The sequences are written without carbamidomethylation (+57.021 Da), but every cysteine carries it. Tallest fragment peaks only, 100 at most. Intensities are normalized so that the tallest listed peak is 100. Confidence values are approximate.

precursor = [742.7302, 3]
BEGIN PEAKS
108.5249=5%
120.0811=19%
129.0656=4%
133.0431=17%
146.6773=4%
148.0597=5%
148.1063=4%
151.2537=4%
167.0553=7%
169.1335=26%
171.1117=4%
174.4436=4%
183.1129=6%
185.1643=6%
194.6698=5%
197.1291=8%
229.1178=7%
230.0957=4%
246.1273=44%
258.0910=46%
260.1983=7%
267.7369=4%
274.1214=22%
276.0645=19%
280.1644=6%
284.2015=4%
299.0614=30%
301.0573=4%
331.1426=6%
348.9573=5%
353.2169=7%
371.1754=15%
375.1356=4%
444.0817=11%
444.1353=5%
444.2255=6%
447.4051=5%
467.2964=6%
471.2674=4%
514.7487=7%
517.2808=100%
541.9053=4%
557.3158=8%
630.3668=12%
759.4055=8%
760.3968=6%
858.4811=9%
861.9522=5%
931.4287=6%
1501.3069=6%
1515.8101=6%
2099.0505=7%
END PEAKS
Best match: CILGLVCDPVAGLVEIPCIK
P(correct): 0.90
Error: +2.9 ppm; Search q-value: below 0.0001; Measured neutral mass: 2225.169 Da; Residues the ladder does not order: C1-I2, L3-G4, V6-D8, P9-L13, P17-C18, I19-K20
Marked peaks:
129.0656 internal AG
133.0431 a(1)
169.1335 internal PV-CO
171.1117 internal LG
197.1291 internal PV
229.1178 internal VE
230.0957 internal PC-CO
246.1273 a(2)
258.0910 internal PC
260.1983 y(2)
274.1214 b(2)
276.0645 internal CD
371.1754 internal IPC
375.1356 internal VCD
444.2255 b(4)
517.2808 y(4)
557.3158 b(5)
630.3668 y(5)
759.4055 y(6)
858.4811 y(7)
931.4287 b(8)

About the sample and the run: Conditions of this sample: material: cell pellet. The digestion used trypsin. Recorded on Q Exactive.